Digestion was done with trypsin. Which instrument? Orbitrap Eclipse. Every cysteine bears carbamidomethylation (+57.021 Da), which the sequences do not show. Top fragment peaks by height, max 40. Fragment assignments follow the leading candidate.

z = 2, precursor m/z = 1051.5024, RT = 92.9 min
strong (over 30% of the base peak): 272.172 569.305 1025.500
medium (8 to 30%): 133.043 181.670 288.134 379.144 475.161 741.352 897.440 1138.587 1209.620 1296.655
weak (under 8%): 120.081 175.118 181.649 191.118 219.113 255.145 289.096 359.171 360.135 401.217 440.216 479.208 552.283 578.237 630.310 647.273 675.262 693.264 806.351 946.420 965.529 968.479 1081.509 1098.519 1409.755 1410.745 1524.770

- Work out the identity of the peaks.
  120.081 (imm F) | 133.043 (imm C(cam)) | 175.118 (y1) | 191.118 (a2) | 219.113 (b2) | 255.145 (y2-NH3) | 272.172 (y2) | 289.096 (internal-CAG) | 360.135 (internal-CAGA) | 379.144 (b3) | 401.217 (y3) | 552.283 (y5-NH3) | 569.305 (y5) | 578.237 (b6) | 675.262 (b7-H2O) | 693.264 (b7) | 741.352 (y7) | 806.351 (b8) | 897.440 (y9) | 968.479 (y10) | 1025.500 (y11) | 1138.587 (y12) | 1209.620 (y13) | 1296.655 (y14) | 1524.770 (y16)

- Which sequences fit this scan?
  {"AFCAGADLSALGAGVGDPAEPR": "99%"}

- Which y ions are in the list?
  y1, y2, y3, y5, y7, y9, y10, y11, y12, y13, y14 and y16.

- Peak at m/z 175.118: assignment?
  Peak m/z 175.118 -> y1: the last residue (R), charge 1+.

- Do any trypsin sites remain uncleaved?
  Zero.

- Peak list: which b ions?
  b2, b3, b6, b7 and b8.